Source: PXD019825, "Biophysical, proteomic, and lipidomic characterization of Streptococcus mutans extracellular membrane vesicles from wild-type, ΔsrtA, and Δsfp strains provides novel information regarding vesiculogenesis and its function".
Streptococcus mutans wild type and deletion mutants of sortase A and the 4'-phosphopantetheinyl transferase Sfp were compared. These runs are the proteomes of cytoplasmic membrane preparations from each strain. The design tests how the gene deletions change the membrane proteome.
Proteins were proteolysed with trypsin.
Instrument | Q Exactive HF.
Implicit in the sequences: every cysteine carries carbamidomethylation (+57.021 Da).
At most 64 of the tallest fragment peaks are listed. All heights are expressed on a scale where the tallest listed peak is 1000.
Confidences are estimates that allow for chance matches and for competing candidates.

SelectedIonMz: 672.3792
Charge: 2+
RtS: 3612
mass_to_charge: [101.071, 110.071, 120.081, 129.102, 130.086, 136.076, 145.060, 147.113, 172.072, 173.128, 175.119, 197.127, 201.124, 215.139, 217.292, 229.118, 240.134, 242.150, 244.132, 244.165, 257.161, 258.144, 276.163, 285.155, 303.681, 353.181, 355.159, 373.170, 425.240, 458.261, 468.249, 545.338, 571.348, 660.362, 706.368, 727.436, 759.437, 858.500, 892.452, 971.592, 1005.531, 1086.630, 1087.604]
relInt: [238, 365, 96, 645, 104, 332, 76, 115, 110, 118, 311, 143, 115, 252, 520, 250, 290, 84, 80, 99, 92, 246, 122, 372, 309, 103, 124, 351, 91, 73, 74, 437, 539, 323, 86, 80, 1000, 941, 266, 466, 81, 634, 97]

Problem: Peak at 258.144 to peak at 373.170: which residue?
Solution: The step is 115.026; aspartate (D) has residue mass 115.027 and matches it.

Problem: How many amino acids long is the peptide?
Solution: 12 residues.

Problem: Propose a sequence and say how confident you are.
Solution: GSIDLVVDKIER (99%)

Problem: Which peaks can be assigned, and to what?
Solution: 145.06 (b2) | 173.13 (internal SI-CO) | 175.12 (y1) | 201.12 (internal SI) | 229.12 (internal ID) | 240.13 (b3-H2O) | 258.14 (b3) | 355.16 (b4-H2O) | 373.17 (b4) | 468.25 (b5-H2O) | 545.34 (y4) | 660.36 (y5) | 759.44 (y6) | 858.50 (y7) | 971.59 (y8) | 1086.63 (y9)

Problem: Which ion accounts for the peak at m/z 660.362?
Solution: m/z 660.362 is labelled y5, which refers to the last 5 residues (DKIER), charge 1+.

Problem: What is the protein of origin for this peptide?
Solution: Ribosome hibernation promoting factor (raiA, A0AAX1K1E3), residues 76 to 87.

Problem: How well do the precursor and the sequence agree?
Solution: Taking 672.3801 as the calculated m/z, the error equals -1.3 ppm.

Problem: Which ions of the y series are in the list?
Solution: y1, y4, y5, y6, y7, y8 and y9.